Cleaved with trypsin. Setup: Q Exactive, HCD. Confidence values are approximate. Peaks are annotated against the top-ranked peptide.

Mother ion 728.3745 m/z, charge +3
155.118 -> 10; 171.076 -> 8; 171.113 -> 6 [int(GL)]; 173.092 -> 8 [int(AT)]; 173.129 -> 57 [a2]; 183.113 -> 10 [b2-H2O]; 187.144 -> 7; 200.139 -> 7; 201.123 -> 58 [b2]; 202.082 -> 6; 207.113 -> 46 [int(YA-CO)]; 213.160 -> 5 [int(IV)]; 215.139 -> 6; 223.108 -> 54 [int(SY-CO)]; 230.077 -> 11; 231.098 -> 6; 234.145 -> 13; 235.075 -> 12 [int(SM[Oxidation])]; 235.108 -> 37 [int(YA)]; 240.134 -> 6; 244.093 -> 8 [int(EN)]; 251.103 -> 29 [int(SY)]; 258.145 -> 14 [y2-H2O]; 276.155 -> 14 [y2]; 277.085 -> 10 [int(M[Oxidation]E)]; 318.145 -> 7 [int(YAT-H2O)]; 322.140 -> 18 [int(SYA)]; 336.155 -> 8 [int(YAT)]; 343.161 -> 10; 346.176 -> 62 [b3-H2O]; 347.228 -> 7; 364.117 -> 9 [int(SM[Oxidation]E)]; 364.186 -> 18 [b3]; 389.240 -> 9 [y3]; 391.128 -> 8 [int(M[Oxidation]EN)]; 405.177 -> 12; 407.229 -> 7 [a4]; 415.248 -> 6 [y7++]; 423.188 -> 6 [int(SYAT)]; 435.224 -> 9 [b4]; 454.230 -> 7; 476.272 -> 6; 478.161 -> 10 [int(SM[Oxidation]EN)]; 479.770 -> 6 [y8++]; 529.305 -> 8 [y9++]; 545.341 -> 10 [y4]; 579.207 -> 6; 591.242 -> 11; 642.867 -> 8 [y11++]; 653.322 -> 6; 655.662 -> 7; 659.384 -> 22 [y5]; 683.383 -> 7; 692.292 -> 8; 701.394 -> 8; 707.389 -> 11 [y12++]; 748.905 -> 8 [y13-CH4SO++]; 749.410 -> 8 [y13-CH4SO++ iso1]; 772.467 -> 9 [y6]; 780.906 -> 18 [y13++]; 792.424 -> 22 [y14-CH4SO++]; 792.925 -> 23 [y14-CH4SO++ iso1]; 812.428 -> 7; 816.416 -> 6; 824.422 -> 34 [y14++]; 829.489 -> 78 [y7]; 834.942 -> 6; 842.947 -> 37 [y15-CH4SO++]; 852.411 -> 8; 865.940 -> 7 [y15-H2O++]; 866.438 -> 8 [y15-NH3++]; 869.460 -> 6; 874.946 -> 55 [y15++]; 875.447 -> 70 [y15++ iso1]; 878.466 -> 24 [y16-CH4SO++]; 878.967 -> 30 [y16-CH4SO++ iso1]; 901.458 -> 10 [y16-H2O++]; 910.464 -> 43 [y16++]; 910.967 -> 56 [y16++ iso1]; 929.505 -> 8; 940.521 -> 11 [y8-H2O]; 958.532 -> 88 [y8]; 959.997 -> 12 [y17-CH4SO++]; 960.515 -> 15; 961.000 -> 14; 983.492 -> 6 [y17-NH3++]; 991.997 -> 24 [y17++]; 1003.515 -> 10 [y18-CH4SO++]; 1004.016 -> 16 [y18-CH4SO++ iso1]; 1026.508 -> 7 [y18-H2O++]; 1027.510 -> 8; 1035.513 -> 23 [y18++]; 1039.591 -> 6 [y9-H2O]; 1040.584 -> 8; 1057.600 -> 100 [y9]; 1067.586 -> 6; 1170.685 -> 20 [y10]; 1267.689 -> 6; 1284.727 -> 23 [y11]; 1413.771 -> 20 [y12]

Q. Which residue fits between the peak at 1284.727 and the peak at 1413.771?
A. Gap of 129.044 observed, consistent with residue mass 129.043 for glutamate (E).

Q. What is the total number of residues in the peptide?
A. It has 19 residues.

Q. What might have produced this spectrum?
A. {"LSYATSM[Oxidation]ENIVEGLNRIEK": "very strong"}